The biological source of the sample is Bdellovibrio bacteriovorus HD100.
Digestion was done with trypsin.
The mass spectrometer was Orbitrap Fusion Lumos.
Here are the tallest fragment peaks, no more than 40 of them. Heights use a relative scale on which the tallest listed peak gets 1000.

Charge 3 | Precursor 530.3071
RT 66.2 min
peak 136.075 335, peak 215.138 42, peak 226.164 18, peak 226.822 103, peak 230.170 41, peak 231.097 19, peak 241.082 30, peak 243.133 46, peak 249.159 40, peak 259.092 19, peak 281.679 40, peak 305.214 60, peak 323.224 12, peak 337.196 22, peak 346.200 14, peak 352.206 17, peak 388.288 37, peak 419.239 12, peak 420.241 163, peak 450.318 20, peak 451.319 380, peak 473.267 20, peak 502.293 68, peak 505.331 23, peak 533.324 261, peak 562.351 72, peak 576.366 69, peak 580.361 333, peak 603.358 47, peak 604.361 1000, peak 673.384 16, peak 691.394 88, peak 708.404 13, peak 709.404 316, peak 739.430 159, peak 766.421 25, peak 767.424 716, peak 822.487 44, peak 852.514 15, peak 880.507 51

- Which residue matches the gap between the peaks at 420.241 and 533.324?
  The gap is 113.083, which matches leucine or isoleucine (L/I), residue mass 113.084.

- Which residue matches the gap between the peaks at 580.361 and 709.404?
  With a residue mass of 129.043, glutamate (E) matches the gap of 129.043.

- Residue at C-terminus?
  K = lysine.

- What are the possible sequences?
  [+304.2071]-DLAYIEEK[+304.2071]
Confidence: 99%

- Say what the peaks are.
  451.319 y1; 226.164 y1++; 580.361 y2; 709.404 y3; 822.487 y4; 420.241 b1; 533.324 b2; 604.361 b3; 767.424 b4; 880.507 b5; 562.351 y2-H2O; 281.679 y2-H2O++; 691.394 y3-H2O; 346.200 y3-H2O++; 505.331 a2; 576.366 a3; 739.430 a4; 852.514 a5; 215.138 IE-CO internal; 231.097 EE-CO internal; 241.082 EE-H2O internal; 243.133 IE internal; 259.092 EE internal; 136.075 Y immonium; 305.214 cleaved tag